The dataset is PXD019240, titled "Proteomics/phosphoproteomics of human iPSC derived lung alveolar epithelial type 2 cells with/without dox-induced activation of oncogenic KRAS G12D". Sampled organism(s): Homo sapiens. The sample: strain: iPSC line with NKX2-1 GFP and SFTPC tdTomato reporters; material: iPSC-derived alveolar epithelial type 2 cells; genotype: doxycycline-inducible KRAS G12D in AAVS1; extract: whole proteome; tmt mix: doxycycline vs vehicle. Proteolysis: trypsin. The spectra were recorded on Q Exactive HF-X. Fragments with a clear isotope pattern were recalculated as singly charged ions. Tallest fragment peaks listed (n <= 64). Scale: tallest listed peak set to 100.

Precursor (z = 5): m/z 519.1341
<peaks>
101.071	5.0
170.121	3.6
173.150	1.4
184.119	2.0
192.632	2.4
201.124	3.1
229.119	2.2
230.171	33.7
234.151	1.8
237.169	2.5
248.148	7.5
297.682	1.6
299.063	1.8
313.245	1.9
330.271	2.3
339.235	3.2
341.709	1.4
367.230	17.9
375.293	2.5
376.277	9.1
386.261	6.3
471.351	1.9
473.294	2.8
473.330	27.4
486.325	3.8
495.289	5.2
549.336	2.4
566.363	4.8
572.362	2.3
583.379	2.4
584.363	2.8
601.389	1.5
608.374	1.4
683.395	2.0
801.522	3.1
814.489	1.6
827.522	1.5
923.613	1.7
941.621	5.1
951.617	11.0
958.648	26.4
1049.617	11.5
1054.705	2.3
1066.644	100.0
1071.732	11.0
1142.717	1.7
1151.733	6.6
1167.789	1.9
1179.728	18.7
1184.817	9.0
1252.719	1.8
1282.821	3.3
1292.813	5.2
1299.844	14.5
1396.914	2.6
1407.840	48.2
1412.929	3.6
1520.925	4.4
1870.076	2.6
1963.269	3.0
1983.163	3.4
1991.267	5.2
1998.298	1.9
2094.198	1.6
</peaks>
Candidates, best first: {"[TMT6plex]-HQVK[TMT6plex]DLLDLIK[TMT6plex]QPK[TMT6plex]": "99%"}
Calculated mass: 2590.6346 Da
Precursor mass error: -0.2 ppm
Bonds covered: 13 of 13
Precursor neutral mass: 2590.634 Da
Order not fixed by the main ion series: none
Assigned peaks: Imm-Q 101.071, b(1)(2+) 184.119, DL-28 internal 201.124, DL internal 229.119, whole tag 230.171, y(2)(2+) 237.169, b(2)(2+) 248.148, b(3)(2+) 297.682, a(1) 339.235, b(1) 367.230, y(1) 376.277, IK[TMT6plex] internal 471.351, K[TMT6plex]D internal 473.294, y(2) 473.330, K[TMT6plex]Q internal 486.325, b(2) 495.289, a(3) 566.363, VK[TMT6plex]D internal 572.362, y(3)-18 583.379, y(3)-17 584.363, y(3) 601.389, y(4)-17 941.621, b(4) 951.617, y(4) 958.648, b(5)-17 1049.617, y(5)-17 1054.705, b(5) 1066.644, y(5) 1071.732, a(6) 1151.733, y(6)-17 1167.789, b(6) 1179.728, y(6) 1184.817, y(7)-17 1282.821, b(7) 1292.813, y(7) 1299.844, b(8) 1407.840, y(8) 1412.929, b(9) 1520.925, a(11) 1963.269, b(11) 1991.267, y(11) 1998.298